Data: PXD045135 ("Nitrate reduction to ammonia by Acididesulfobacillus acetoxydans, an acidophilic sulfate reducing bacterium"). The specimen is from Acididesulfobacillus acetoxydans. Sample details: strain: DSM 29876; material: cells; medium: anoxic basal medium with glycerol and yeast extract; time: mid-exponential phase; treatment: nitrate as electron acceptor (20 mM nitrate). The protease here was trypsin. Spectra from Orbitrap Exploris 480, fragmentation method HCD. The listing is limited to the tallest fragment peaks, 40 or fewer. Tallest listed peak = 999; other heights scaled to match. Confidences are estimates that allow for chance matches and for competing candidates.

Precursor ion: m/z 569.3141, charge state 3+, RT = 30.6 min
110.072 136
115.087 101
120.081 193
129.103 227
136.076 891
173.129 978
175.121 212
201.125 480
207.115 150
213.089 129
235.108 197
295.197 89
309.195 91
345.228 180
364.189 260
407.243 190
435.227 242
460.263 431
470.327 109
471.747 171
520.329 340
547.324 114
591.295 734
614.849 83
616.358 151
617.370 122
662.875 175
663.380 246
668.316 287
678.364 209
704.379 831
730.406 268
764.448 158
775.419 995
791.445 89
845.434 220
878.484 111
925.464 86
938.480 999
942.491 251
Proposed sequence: LVHGIPFPDNGVWVR
Estimated confidence: 0.99
Modifications: none | Mass error: +6.1 ppm | Explained intensity: 21% | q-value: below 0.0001 | Source protein: Propeptide PepSY amd peptidase M4 (DEACI_1129, A0A8S0XAY7) | Location: 196-210 | Stretches of unproven order: L1-G4, G11-V14
Peak annotations:
175.121	y1
616.358	y5
730.406	y6
845.434	y7
942.491	y8
471.747	y8(2+)
407.243	b4
520.329	b5
309.195	b6(2+)
764.448	b7
925.464	y8-NH3
110.072	imm. H
120.081	imm. F
Probable second peptide in the scan: SLYAIMDVAR, charge 2, m/z 569.80; its peaks: b2 201.125, y3 345.228, b3 364.189, b4 435.227, y5 591.295, y6 704.379, y7 775.419, y8 938.480